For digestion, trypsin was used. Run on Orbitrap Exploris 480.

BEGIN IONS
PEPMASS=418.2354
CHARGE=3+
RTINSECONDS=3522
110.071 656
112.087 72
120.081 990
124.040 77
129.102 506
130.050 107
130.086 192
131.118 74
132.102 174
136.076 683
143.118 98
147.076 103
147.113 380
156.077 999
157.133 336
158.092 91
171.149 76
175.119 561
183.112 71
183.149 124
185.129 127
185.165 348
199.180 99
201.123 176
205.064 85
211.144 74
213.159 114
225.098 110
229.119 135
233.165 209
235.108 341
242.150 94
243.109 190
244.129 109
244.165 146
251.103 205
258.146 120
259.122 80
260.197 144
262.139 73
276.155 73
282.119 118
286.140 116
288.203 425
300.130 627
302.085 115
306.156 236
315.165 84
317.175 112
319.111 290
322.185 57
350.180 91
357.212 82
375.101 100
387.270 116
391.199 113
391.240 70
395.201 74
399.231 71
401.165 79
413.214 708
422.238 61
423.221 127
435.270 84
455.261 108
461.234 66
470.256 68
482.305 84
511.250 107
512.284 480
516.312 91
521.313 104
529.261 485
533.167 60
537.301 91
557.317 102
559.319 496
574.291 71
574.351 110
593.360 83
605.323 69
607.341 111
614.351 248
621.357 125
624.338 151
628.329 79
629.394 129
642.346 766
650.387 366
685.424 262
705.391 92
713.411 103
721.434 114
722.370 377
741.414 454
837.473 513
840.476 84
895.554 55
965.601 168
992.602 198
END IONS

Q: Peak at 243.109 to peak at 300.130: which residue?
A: The peaks are 57.021 apart, matching glycine (G) with residue mass 57.021.

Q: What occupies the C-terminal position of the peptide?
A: Histidine (H)

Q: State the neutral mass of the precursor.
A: 1251.684 Da, which is the difference m/z − 1.00728 multiplied by 3.

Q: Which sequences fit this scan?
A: KDGIDLVVIGSH
Estimated probability: 99%

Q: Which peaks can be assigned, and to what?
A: Imm-H (110.071); y(1) (156.077); y(2)-H2O (225.098); y(2) (243.109); b(2) (244.129); internal IGS (258.146); y(3)-H2O (282.119); internal DGI (286.140); y(3) (300.130); internal VIGS (357.212); y(4)-H2O (395.201); internal DGID (401.165); y(4) (413.214); b(5)-H2O (511.250); y(5) (512.284); b(5) (529.261); a(6) (614.351); b(6)-H2O (624.338); b(6) (642.346); b(7) (741.414); b(8) (840.476)